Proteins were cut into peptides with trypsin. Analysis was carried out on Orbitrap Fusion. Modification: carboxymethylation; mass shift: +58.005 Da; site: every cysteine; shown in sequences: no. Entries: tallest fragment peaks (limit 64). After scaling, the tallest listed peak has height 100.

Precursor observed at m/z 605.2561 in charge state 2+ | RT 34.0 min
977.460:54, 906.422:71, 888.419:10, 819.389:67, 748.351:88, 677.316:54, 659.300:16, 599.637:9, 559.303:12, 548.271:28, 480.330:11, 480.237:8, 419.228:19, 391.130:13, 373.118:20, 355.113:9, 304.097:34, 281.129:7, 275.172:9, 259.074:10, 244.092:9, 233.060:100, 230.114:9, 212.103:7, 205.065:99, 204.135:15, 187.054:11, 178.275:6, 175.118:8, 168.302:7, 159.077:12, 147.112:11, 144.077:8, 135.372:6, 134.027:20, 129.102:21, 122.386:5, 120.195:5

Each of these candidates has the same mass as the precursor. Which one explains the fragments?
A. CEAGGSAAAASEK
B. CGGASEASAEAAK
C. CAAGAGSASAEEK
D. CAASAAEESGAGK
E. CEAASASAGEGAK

Selected: D, CAASAAEESGAGK. Matched b and y ions per candidate: 1 for A, 1 for B, 5 for C, 13 for D and 2 for E.

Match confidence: 99%
Explained peaks: 233.060 is b2, 205.065 is a2, 748.351 is y8, 906.422 is y10, 819.389 is y9, 977.460 is y11, 677.316 is y7, 304.097 is b3, 548.271 is y6, 129.102 is y1-18, 373.118 is b4-18, 134.027 is a1, 419.228 is y5, 659.300 is y7-18, 204.135 is y2, 391.130 is b4, 159.077 is internal AS, 147.112 is y1, 888.419 is y10-18, 275.172 is y3, 230.114 is internal AAS, 212.103 is internal AAS-18